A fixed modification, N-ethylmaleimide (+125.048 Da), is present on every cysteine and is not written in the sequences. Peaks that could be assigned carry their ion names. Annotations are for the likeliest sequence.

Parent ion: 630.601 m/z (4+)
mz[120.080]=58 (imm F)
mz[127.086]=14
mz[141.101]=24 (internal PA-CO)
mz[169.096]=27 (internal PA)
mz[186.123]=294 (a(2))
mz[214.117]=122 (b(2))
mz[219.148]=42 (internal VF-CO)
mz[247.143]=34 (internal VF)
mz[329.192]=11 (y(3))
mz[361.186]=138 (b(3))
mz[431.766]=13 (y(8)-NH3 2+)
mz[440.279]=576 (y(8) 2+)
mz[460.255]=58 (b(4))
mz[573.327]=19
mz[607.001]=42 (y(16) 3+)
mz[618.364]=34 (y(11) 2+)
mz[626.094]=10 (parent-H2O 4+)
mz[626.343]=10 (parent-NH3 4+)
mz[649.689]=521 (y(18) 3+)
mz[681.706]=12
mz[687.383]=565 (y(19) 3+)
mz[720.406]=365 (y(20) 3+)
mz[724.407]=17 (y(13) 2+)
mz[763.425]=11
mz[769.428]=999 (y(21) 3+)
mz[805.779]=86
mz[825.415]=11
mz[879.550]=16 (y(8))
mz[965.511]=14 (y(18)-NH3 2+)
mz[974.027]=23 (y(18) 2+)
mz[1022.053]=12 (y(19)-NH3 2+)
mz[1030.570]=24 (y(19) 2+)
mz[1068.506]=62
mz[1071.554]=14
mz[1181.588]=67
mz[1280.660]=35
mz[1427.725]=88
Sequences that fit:
  NVFVIGATNRPDQIDPALLRPGR 99%
Mods: none; Elemental formula: C111H183N35O32; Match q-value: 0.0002; Precursor neutral mass: 2518.375 Da; Stretches of unproven order: N1-V2, G6-A7, T8-R10, P11-D12, Q13-D15, P16-R20, P21-R23

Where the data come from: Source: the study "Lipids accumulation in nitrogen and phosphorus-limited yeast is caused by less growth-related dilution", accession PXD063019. The study's record names Yarrowia lipolytica and Rhodotorula toruloides. Sample details: strain: IFO0880; material: cells; method: label-free data-dependent acquisition, Orbitrap Fusion Lumos. Digestion of the proteins employed trypsin. For these spectra the fragmentation method was HCD.